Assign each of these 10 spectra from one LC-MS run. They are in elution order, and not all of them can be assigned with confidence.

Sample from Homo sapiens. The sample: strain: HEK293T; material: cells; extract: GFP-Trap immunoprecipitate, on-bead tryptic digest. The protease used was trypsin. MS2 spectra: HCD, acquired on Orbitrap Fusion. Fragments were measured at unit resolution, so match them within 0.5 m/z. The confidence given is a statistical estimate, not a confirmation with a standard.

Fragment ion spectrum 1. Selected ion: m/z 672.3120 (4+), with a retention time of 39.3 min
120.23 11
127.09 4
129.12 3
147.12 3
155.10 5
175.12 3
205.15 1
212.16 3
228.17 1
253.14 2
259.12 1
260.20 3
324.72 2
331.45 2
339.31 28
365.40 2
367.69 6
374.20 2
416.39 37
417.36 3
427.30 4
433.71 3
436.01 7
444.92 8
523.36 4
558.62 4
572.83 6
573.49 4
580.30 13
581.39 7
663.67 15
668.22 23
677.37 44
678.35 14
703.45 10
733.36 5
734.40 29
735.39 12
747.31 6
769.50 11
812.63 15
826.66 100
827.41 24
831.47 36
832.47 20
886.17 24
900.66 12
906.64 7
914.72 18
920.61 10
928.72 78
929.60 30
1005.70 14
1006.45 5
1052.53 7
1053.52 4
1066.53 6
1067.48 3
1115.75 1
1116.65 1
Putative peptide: none found
Neutral mass: 2685.219 Da

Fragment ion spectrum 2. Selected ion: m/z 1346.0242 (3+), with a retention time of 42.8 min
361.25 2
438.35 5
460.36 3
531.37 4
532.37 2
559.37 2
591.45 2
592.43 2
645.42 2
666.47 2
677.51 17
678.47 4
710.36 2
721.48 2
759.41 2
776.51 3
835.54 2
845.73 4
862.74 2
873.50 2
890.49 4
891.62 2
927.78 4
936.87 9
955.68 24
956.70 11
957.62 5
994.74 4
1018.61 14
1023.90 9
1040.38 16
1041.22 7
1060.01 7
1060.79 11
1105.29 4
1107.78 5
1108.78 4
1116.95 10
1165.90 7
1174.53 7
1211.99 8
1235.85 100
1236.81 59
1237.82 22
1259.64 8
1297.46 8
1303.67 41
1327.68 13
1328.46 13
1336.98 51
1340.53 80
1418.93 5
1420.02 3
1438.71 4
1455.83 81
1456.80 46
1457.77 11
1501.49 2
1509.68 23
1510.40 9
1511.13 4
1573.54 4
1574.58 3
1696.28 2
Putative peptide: KMQQENMKPQEQLTLEPYERDHAVVVGVYRPPPK with an M+1 precursor
Match probability: 0.30
Runners-up: none close
Neutral mass: 4035.051 Da (M+1 peak)
Fragment assignments: [(438.35, "y4"), (645.42, "b5"), (759.41, "b6"), (890.49, "b7"), (891.62, "b7 iso1"), (1018.61, "b8 or b17-H2O²⁺"), (1040.38, "y18²⁺"), (1060.79, "b27³⁺"), (1211.99, "y21²⁺"), (1418.93, "y13"), (1420.02, "y13 iso1"), (1509.68, "y26²⁺"), (1573.54, "y27²⁺"), (1696.28, "y29²⁺")]

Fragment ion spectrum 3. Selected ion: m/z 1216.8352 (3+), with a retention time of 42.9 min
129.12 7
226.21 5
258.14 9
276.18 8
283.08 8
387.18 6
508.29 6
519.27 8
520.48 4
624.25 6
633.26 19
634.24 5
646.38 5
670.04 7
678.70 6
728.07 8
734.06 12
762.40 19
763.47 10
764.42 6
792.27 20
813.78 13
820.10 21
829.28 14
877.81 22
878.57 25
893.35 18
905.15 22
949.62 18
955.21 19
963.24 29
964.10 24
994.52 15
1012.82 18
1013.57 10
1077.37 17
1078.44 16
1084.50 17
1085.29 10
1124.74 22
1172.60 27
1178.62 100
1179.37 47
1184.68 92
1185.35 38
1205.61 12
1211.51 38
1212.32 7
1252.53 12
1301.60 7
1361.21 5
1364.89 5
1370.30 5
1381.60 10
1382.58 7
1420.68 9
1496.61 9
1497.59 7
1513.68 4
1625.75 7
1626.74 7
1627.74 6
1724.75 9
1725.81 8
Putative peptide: SGSS[Phospho]PKWTHDKYQGDGIVEDEEETMENNEEK
Match probability: 0.65
Runners-up: S[Phospho]GSSPKWTHDKYQGDGIVEDEEETMENNEEK - 0.15; SGS[Phospho]SPKWTHDKYQGDGIVEDEEETMENNEEK - 0.15
Same sequence; the site is what is uncertain.
Neutral mass: 3647.484 Da
Fragment assignments, taking the likeliest candidate: [(129.12, "y1-H2O"), (258.14, "y2-H2O"), (276.18, "y2"), (387.18, "y3-H2O"), (519.27, "y4"), (624.25, "b6"), (633.26, "y5"), (634.24, "y5 iso1"), (646.38, "b11²⁺"), (678.70, "b12-H3PO4²⁺"), (728.07, "b12²⁺"), (762.40, "y6"), (763.47, "y6 iso1"), (792.27, "b7-H2O or b13²⁺"), (829.28, "b15-H3PO4²⁺ or y21³⁺"), (877.81, "b15²⁺"), (893.35, "y7"), (963.24, "b17²⁺ or b25³⁺"), (994.52, "y8"), (1012.82, "b18²⁺"), (1077.37, "b19²⁺"), (1084.50, "y27³⁺"), (1179.37, "y20²⁺"), (1252.53, "y10"), (1381.60, "y11"), (1382.58, "y11 iso1"), (1496.61, "y12"), (1497.59, "y12 iso1"), (1724.75, "y14"), (1725.81, "y14 iso1")]

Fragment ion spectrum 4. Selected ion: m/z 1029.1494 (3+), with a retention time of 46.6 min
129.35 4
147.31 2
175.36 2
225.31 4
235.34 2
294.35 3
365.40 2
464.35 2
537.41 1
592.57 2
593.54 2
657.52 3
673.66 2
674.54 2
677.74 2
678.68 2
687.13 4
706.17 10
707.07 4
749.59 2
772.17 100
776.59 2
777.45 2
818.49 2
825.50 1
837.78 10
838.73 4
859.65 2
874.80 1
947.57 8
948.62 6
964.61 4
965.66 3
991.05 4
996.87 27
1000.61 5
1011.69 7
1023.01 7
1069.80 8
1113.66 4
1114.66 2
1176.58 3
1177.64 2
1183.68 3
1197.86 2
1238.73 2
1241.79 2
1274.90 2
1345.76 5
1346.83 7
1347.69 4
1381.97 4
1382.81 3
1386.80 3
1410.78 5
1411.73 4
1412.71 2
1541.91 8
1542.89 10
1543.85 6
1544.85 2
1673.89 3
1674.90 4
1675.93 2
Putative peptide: RQQEVETELKMWDPHNDPNAQGDAFK with an M+2 precursor
Match probability: 0.95
Runners-up: none close
Formula: C132H199N39O45S
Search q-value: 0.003
Neutral mass: 3084.426 Da (M+2 peak)
Fragment assignments: [(294.35, "y2"), (365.40, "y3"), (537.41, "y5"), (657.52, "y12²⁺"), (687.13, "b11²⁺"), (706.17, "y13²⁺"), (772.17, "y20³⁺"), (837.78, "b13²⁺"), (947.57, "y9"), (948.62, "y9 iso1"), (1000.61, "b8"), (1011.69, "b16²⁺"), (1113.66, "b9"), (1114.66, "b9 iso1"), (1176.58, "y11"), (1177.64, "y11 iso1"), (1241.79, "b10"), (1386.80, "b24-H2O²⁺"), (1410.78, "y13"), (1411.73, "y13 iso1"), (1541.91, "b12-NH3"), (1673.89, "b13"), (1674.90, "b13 iso1")]

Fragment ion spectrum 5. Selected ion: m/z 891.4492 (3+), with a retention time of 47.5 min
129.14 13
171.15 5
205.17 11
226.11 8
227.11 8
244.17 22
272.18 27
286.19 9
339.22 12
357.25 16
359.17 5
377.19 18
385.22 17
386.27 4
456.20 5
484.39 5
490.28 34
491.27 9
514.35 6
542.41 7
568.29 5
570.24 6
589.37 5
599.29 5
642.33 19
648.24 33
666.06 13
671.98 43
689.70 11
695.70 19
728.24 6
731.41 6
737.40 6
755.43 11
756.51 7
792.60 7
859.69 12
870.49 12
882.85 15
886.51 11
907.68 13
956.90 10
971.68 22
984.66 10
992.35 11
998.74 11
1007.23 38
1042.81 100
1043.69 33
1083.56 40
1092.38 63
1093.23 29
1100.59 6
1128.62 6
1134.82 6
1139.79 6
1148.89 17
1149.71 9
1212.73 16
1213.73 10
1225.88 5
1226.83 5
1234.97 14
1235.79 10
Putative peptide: TPGEEKINTLKEENTQEAAVLN[Deamidated]GVS
Match probability: 0.98
Runners-up: none close
Formula: C112H186N30O45
Neutral mass: 2671.326 Da
Fragment assignments: [(171.15, "a2"), (205.17, "y2"), (244.17, "y3-H2O"), (357.25, "a4"), (359.17, "y4-H2O"), (377.19, "y4"), (385.22, "b4"), (386.27, "b4 iso1"), (490.28, "y5"), (491.27, "y5 iso1"), (514.35, "b5"), (542.41, "b10²⁺"), (589.37, "y6"), (642.33, "b6"), (648.24, "b17³⁺"), (671.98, "b18³⁺"), (695.70, "b19³⁺"), (731.41, "y8"), (737.40, "b7-H2O"), (755.43, "b7"), (792.60, "b14²⁺"), (971.68, "b17²⁺"), (1007.23, "b18²⁺"), (1042.81, "b19²⁺"), (1083.56, "b10"), (1092.38, "b20²⁺"), (1139.79, "b21-H2O²⁺"), (1148.89, "b21²⁺"), (1234.97, "b23²⁺")]

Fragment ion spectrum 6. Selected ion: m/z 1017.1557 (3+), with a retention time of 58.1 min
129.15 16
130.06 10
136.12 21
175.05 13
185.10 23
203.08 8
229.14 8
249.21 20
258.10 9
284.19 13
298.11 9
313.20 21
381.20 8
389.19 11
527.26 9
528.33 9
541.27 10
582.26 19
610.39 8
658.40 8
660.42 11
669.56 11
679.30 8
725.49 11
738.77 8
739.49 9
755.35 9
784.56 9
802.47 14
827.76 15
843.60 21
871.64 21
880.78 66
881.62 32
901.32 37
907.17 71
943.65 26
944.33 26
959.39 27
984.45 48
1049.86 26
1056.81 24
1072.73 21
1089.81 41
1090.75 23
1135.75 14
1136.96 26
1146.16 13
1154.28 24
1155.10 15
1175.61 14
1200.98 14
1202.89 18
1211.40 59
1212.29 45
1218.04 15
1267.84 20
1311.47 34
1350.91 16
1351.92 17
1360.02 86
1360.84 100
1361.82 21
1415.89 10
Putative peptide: TTQPSINESESDPFEVVRDDFKSGVHK with an M+1 precursor
Match probability: 0.65
Runners-up: TTQPSIN[Deamidated]ESESDPFEVVRDDFKSGVHK - 0.25
The extra dalton could be deamidation or an isotope peak.
Neutral mass: 3048.445 Da (M+1 peak)
Fragment assignments, taking the likeliest candidate: [(129.15, "y1-H2O"), (175.05, "a2"), (185.10, "b2-H2O"), (203.08, "b2"), (284.19, "y2"), (313.20, "b3-H2O"), (527.26, "y5"), (610.39, "b6-H2O"), (802.47, "y7"), (871.64, "y15-H2O²⁺ or b8"), (880.78, "y15²⁺"), (907.17, "y24³⁺"), (1089.81, "y19²⁺"), (1154.28, "y20²⁺"), (1211.40, "y21²⁺"), (1267.84, "y22²⁺"), (1311.47, "y23²⁺"), (1360.02, "y24²⁺")]

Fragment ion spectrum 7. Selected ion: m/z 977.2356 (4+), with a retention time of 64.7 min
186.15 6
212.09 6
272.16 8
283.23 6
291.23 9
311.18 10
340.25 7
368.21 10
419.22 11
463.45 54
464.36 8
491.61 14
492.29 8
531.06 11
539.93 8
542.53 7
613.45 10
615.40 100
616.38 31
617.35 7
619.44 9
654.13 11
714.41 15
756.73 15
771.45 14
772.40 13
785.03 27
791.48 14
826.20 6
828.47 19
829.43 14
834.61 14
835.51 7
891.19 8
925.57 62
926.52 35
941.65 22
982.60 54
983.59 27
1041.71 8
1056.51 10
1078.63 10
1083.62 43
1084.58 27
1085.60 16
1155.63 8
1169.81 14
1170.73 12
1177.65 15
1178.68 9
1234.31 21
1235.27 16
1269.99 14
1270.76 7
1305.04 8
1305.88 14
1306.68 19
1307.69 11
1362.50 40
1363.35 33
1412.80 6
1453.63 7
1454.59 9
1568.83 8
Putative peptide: YLRSVGDGETVEFDVVEGEKGAEAANVTGPGGVPVQGSK with an M+1 precursor
Match probability: 0.90
Runners-up: none close
Formula: C168H266N46O61
Neutral mass: 3904.913 Da (M+1 peak)
Fragment assignments: [(291.23, "y3"), (419.22, "y4"), (463.45, "y10²⁺"), (539.93, "b10²⁺"), (542.53, "y12²⁺"), (615.40, "y6"), (616.38, "y6 iso1"), (619.44, "b5"), (654.13, "b12²⁺"), (714.41, "y7"), (756.73, "b21³⁺"), (771.45, "y8"), (785.03, "b14²⁺"), (791.48, "b7"), (828.47, "y9"), (834.61, "b15²⁺"), (925.57, "y10"), (926.52, "y10 iso1"), (941.65, "b27³⁺"), (982.60, "y11"), (983.59, "y11 iso1"), (1041.71, "b19²⁺"), (1078.63, "b10"), (1083.62, "y12"), (1084.58, "y12 iso1"), (1169.81, "b22²⁺"), (1177.65, "b11"), (1178.68, "b11 iso1"), (1234.31, "b23²⁺"), (1269.99, "b24²⁺"), (1305.04, "b25²⁺"), (1306.68, "b12"), (1307.69, "b12 iso1"), (1362.50, "b26²⁺"), (1568.83, "b14")]

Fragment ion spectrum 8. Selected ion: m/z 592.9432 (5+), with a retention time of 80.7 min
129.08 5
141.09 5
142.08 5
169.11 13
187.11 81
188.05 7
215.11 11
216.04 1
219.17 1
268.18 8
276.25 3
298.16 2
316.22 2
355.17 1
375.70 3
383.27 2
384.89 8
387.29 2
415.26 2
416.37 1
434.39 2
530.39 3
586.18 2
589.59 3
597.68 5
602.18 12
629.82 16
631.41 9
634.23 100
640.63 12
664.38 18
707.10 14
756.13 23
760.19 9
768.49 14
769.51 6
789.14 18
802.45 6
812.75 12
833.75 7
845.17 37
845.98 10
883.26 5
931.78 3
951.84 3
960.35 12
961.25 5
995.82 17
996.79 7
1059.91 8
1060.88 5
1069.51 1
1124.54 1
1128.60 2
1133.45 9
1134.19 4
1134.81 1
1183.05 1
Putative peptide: N[Deamidated]VTLPAVFKAPIRPDIVNFVHTNLRK
Match probability: 0.90
Runners-up: none close
Formula: C137H222N38O35
Neutral mass: 2959.680 Da
Fragment assignments: [(129.08, "y1-H2O"), (187.11, "a2"), (215.11, "b2"), (298.16, "b3-H2O"), (384.89, "y6²⁺"), (530.39, "y4"), (589.59, "p-H2O⁵⁺"), (602.18, "y15-H2O³⁺"), (631.41, "y5"), (640.63, "y16³⁺"), (664.38, "y17³⁺"), (707.10, "y18³⁺"), (756.13, "y19³⁺"), (768.49, "y6"), (769.51, "y6 iso1"), (789.14, "y20³⁺"), (812.75, "y21³⁺"), (845.17, "y22³⁺"), (960.35, "y16²⁺"), (995.82, "y17²⁺"), (1059.91, "y18²⁺"), (1128.60, "y9"), (1133.45, "y19²⁺")]

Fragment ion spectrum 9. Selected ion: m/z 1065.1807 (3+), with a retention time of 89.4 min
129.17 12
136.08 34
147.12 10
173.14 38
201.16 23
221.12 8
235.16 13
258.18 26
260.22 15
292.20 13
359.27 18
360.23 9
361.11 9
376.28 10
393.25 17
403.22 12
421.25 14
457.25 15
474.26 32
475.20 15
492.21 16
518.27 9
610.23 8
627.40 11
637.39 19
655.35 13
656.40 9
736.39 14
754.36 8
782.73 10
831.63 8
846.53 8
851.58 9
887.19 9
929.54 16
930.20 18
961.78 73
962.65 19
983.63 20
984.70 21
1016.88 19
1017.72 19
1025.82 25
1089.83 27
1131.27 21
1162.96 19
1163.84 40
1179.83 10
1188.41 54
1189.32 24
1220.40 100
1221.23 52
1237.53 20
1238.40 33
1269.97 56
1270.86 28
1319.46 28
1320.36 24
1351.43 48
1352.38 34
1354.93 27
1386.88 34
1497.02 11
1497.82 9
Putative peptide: SLGYAYVNFQQPADAERALDTM[Oxidation]N[Deamidated]FDVIK
Match probability: 0.45
Runners-up: SLGYAYVNFQQPADAERALDTM[Oxidation]NFDVIK with an M+1 precursor - 0.15; SLGYAYVN[Deamidated]FQQPADAERALDTM[Oxidation]NFDVIK - 0.10; SLGYAYVNFQQ[Deamidated]PADAERALDTM[Oxidation]NFDVIK - 0.10
Neutral mass: 3192.520 Da
Fragment assignments, taking the likeliest candidate: [(129.17, "y1-H2O"), (136.08, "imm(Y)"), (147.12, "y1"), (173.14, "a2"), (201.16, "b2"), (258.18, "b3"), (260.22, "y2"), (359.27, "y3"), (393.25, "a4"), (403.22, "b4-H2O"), (421.25, "b4"), (457.25, "y4-NH3"), (474.26, "y4"), (492.21, "b5"), (637.39, "b6-H2O"), (655.35, "b6"), (736.39, "y6"), (754.36, "b7"), (961.78, "y17²⁺"), (984.70, "y8"), (1163.84, "y20²⁺"), (1269.97, "y22²⁺"), (1351.43, "y23²⁺"), (1386.88, "y24²⁺")]

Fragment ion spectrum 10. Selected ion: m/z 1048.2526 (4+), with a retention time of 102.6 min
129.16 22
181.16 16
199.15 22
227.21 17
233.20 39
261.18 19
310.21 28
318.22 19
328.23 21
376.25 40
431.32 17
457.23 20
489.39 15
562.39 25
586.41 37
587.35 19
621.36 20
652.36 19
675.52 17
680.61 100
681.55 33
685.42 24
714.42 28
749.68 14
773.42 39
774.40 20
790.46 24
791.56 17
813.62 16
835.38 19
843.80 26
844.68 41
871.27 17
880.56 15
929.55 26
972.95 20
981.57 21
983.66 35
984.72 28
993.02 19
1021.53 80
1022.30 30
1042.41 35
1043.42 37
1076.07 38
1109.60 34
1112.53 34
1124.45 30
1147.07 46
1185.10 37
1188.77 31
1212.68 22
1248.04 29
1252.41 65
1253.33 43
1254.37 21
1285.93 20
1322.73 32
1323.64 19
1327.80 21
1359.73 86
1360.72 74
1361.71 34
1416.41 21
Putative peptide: IFDIDEAEEGVKDLKIESDVQEPTEPEDDLDIMLGNK with an M+1 precursor
Match probability: 0.85
Runners-up: none close
Formula: C180H286N42O70S
Neutral mass: 4188.981 Da (M+1 peak)
Fragment assignments: [(129.16, "y1-H2O"), (233.20, "a2"), (261.18, "y2 or b2"), (318.22, "y3"), (376.25, "b3"), (431.32, "y4"), (489.39, "b4"), (562.39, "y5"), (675.52, "y6"), (680.61, "y12²⁺"), (749.68, "b20³⁺"), (790.46, "y7"), (835.38, "b22³⁺"), (843.80, "y15²⁺"), (1252.41, "b22²⁺"), (1359.73, "y12"), (1360.72, "y12 iso1")]